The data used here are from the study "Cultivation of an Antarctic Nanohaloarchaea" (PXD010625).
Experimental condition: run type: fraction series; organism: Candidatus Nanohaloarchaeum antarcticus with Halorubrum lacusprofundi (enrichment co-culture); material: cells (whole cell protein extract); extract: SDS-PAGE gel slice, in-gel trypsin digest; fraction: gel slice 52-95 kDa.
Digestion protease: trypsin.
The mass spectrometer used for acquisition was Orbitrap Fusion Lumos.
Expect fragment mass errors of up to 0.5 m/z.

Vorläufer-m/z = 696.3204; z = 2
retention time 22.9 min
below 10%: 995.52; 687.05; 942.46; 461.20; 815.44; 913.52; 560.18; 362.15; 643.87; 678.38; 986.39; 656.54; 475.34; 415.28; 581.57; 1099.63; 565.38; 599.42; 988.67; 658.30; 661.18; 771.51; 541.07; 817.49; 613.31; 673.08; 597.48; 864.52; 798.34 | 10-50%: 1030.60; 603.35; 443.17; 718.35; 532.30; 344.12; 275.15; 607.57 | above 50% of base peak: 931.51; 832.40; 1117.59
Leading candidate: [+57.0215]-GC[+57.0215]SVVNDAGGATAR (0.80)
Assignments: 931.51 is y10+; 832.40 is y9+; 1117.59 is y12+; 1030.60 is y11+; 603.35 is y7+; 443.17 is b4-H2O+; 718.35 is y8+; 532.30 is y6+; 344.12 is b3-H2O+; 275.15 is b2+; 461.20 is b4+; 815.44 is y9-NH3+; 913.52 is y10-H2O+; 560.18 is b5+; 362.15 is b3+; 475.34 is y5+; 1099.63 is y12-H2O+